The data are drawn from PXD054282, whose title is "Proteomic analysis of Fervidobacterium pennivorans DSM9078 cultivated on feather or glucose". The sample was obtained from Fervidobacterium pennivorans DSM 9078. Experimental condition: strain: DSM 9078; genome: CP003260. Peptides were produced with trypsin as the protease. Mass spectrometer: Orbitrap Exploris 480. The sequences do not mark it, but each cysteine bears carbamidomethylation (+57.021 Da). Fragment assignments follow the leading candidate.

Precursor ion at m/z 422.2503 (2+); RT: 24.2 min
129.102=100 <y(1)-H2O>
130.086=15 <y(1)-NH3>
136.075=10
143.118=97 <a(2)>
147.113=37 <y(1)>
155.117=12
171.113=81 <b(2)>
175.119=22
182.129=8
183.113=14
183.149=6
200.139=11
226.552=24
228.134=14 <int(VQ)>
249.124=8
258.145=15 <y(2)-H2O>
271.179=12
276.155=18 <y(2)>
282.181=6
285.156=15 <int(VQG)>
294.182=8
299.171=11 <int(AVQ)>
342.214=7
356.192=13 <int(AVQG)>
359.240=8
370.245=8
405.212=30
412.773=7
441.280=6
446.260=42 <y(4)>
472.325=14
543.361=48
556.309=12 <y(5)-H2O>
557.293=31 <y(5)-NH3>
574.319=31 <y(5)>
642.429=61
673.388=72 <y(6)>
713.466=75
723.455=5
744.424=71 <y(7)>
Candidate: VAVQGIEK
Est. probability: 0.99
Precursor error: -0.1 ppm
Cleavages seen: 6 of 7
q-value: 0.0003
Protein match: Phosphate acyltransferase (plsX, H9UCB5)
Location: 312-319
Neutral mass: 842.486 Da
Residues whose order the peaks leave open: G5-I6
Looks chimeric with: KAVAIAIR (2+, m/z 421.28): y(1) 175.119, b(2) 200.139, y(3) 359.240, b(4) 370.245, y(4) 472.325, y(5) 543.361, y(6) 642.429, y(7) 713.466